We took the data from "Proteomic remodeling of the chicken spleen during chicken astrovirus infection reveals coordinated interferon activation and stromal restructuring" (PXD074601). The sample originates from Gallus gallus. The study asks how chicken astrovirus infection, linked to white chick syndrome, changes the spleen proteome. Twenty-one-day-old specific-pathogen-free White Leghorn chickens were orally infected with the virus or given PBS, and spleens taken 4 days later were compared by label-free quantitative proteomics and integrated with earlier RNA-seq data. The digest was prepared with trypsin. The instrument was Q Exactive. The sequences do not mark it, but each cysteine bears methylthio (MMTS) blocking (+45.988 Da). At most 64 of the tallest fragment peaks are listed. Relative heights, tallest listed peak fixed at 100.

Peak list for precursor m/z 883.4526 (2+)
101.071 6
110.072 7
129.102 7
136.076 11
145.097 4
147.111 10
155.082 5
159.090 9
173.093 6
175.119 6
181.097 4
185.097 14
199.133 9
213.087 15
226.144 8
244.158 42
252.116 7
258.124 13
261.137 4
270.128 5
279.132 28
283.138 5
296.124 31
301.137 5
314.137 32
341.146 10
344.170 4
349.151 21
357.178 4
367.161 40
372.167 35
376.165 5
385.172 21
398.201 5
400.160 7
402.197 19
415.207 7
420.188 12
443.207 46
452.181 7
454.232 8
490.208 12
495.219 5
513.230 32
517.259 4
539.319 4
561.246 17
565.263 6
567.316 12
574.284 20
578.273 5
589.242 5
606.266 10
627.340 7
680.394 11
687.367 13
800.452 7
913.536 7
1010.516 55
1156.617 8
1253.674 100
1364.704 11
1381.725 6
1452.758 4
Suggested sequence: DPTAQPGGELLLGGTDPK - confident
Modified residues: none | Mass error: +0.7 ppm | Bonds covered: 11 of 17 | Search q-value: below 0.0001 | Organism: Gallus gallus | Measured neutral mass: 1764.891 Da
Fragment assignments: 1253.674 -> y_13 | 367.161 -> b_4-18 | 513.230 -> b_5 | 314.137 -> b_3 | 296.124 -> b_3-18 | 385.172 -> b_4 | 574.284 -> y_6 | 213.087 -> b_2 | 687.367 -> y_7 | 567.316 -> internal PGGELL | 1364.704 -> y_14-17 | 341.146 -> internal PGGE | 147.111 -> y_1 | 1156.617 -> y_12 | 454.232 -> internal PGGEL | 913.536 -> y_9 | 627.340 -> y_13^2 | 129.102 -> y_1-18 | 800.452 -> y_8 | 173.093 -> internal TA | 101.071 -> immonium Q | 1381.725 -> y_14 | 155.082 -> internal PG | 495.219 -> b_5-18 | 398.201 -> internal PTAQ | 283.138 -> internal QPG | 1452.758 -> y_15 | 357.178 -> a_4 | 517.259 -> y_5 | 145.097 -> internal TA-28